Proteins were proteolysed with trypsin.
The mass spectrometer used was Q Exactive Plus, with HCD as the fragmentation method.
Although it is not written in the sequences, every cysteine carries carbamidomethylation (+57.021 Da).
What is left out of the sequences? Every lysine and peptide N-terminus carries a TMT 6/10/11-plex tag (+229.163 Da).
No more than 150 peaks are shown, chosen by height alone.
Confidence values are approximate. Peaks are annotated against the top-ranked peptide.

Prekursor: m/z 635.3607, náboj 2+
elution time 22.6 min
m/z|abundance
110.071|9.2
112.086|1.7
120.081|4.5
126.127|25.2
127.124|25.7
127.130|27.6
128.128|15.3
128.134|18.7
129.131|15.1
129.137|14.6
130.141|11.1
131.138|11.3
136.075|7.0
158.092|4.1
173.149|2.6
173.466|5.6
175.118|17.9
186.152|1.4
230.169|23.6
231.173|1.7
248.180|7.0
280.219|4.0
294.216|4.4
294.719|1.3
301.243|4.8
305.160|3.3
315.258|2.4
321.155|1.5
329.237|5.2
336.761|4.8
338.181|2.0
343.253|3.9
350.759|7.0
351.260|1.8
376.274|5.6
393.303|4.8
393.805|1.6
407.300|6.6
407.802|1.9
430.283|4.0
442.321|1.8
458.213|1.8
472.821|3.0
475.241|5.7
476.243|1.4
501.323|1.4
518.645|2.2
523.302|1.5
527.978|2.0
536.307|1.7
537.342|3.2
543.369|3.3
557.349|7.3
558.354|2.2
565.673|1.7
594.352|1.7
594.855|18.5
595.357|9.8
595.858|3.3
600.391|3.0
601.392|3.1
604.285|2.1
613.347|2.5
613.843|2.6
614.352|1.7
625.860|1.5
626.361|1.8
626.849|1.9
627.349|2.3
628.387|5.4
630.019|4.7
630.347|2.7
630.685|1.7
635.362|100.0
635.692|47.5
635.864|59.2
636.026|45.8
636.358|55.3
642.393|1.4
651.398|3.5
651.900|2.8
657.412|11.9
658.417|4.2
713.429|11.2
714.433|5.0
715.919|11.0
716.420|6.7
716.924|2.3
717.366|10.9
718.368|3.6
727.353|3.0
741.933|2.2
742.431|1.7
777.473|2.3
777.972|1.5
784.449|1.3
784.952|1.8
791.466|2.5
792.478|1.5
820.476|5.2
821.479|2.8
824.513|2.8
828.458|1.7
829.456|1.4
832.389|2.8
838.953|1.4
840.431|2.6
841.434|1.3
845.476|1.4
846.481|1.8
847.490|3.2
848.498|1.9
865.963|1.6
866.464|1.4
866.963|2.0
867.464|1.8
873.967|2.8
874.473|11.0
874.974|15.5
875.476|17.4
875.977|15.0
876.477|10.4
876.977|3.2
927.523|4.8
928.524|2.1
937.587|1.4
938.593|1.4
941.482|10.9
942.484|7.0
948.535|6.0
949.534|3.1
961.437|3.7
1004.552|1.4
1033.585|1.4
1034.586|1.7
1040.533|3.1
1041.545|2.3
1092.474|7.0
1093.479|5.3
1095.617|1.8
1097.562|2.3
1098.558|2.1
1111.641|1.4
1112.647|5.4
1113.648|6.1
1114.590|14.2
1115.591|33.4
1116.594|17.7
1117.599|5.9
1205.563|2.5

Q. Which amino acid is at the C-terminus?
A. It is arginine (R).

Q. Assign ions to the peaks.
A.
175.118 y1 +R
727.353 y5
840.431 y6 +L
941.482 y7 +T
329.237 b1 +V
430.283 b2 +T
543.369 b3 +L
657.412 b4 +N
820.476 b5 +Y
948.535 b6 +Q
158.092 y1-NH3
305.160 y2-NH3
301.243 a1
792.478 a5
626.361 p-H2O 2+
626.849 p-NH3 2+
635.362 p 2+
112.086 R-NH3 immonium
120.081 F immonium
136.075 Y immonium
230.169 intact tag
126.127 tag reporter
127.124 tag reporter
127.130 tag reporter
128.128 tag reporter
128.134 tag reporter
129.131 tag reporter
129.137 tag reporter
130.141 tag reporter
131.138 tag reporter
231.173 intact tag M+1
627.349 p-NH3 2+ M+1
635.864 p 2+ M+1
658.417 b4 M+1
821.479 b5 M+1
841.434 y6 M+1
942.484 y7 M+1
949.534 b6 M+1

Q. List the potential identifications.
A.
  VTLNYQFR: very high
Likely interfering peptide: LVDAPVLSAR (2+, m/z 635.39): b2 442.321, b3 557.349, b4 628.387, y6 642.393, y7 713.429, y8 828.458, y9 927.523, b7 937.587